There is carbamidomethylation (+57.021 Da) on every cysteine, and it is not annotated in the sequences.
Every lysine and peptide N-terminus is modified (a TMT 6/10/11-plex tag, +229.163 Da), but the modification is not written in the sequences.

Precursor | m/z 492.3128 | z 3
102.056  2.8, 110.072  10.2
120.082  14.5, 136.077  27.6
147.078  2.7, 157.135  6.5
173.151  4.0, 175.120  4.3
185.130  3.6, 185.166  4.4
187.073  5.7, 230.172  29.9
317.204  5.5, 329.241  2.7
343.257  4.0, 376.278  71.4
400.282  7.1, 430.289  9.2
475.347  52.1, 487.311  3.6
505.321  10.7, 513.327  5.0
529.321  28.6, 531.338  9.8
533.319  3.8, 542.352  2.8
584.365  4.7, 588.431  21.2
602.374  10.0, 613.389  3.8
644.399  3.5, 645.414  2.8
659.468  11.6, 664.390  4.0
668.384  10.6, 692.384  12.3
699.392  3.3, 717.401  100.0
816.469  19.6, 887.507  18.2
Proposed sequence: SLTADVALVK (99%)
Bond coverage: 9 of 9; Taxon: Cupriavidus necator; Measured neutral mass: 1473.917 Da; Order not shown by the fragments: none
Interpreted peaks: 376.278 [y1], 475.347 [y2], 588.431 [y3], 659.468 [y4], 317.204 [b1], 430.289 [b2], 531.338 [b3], 602.374 [b4], 717.401 [b5], 816.469 [b6], 887.507 [b7], 513.327 [b3-H2O], 584.365 [b4-H2O], 699.392 [b5-H2O], 157.135 [int. AL-CO], 185.130 [int. AL], 187.073 [int. AD], 230.172 [intact tag]

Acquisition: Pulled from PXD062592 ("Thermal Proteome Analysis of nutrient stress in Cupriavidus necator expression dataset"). The sample is from Cupriavidus necator H16. Peptides were generated by digestion with trypsin. Run on Q Exactive. The software merged each recognised isotope cluster into one peak at charge 1.